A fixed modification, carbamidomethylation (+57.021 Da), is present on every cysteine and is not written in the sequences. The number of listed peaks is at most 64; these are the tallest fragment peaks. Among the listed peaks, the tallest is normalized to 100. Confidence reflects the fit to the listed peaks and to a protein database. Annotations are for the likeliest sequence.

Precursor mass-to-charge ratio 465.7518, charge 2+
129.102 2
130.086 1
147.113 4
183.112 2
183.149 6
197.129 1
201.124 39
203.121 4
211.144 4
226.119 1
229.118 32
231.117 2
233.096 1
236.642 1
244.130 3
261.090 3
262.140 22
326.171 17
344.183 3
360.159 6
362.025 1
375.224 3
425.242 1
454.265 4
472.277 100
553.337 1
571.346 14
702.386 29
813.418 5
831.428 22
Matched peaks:
- y1 +K, 147.113
- y2 +D, 262.140
- y3 +I, 375.224
- y4 +P, 472.277
- y4(2+), 236.642
- y5 +V, 571.346
- y6 +M, 702.386
- y7 +E, 831.428
- b2 +VE, 229.118
- b3 +M, 360.159
- y1-H2O, 129.102
- y1-NH3, 130.086
- y2-H2O, 244.130
- y4-H2O, 454.265
- y5-H2O, 553.337
- y7-H2O, 813.418
- a2, 201.124
- internal PI-CO, 183.149
- internal VP, 197.129
- internal MV-CO, 203.121
- internal PI, 211.144
- internal MV, 231.117
- internal EM-CO, 233.096
- internal EM, 261.090
- internal PID, 326.171
- internal VPID, 425.242
Proposed sequence: VEMVPIDK
Reliability: 0.99
Monoisotopic mass: 929.4892 Da
Intensity explained: 98%
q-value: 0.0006
Protein: Platelet-activating factor acetylhydrolase IB subunit beta homolog (LOC113493339, A0A7E5VFL5)
Residues: 165-172
Organism: Trichoplusia ni
Measured neutral mass: 929.489 Da
Order taken from the database: none

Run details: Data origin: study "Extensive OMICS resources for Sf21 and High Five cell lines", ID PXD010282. The study's record names Spodoptera frugiperda and Trichoplusia ni. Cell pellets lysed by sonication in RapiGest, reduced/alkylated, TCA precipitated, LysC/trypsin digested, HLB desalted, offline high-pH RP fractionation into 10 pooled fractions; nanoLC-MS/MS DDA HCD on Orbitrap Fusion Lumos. Conditions of this sample: strain: High Five; material: cells; extract: tryptic peptides, high pH reversed-phase prefractionated; method: MaxQuant Andromeda peak list, HCD FTMS. The enzyme used for digestion was trypsin. Processing: isotope clusters collapsed and converted to charge 1; other peaks left as measured.